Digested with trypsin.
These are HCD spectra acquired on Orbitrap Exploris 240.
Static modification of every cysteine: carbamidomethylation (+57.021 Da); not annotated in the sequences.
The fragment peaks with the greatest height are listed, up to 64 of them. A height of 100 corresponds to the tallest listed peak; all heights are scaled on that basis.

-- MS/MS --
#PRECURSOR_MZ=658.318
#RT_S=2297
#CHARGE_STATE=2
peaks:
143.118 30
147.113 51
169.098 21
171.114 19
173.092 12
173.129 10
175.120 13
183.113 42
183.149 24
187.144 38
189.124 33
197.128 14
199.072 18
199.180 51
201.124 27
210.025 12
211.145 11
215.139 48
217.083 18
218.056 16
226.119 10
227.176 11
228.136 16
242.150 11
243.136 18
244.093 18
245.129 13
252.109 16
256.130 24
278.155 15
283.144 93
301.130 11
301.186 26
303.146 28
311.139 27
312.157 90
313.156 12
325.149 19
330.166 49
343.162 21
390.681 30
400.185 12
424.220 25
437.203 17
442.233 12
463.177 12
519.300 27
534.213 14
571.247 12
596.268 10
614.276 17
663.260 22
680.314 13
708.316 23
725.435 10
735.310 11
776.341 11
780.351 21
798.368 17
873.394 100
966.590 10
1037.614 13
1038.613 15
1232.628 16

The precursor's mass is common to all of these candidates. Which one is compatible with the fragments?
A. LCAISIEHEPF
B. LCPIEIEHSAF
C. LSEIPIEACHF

C, that is, LSEIPIEACHF. Tally of matched b and y ions: 0 for A, 0 for B and 9 for C.

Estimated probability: 0.99
Interpreted peaks:
- y2, 303.146
- y3, 463.177
- y4, 534.213
- y5, 663.260
- y6, 776.341
- y7, 873.394
- y7^2+, 437.203
- b2, 201.124
- b3, 330.166
- b2-H2O, 183.113
- b3-H2O, 312.157
- a2, 173.129
- int(PIEACH), 708.316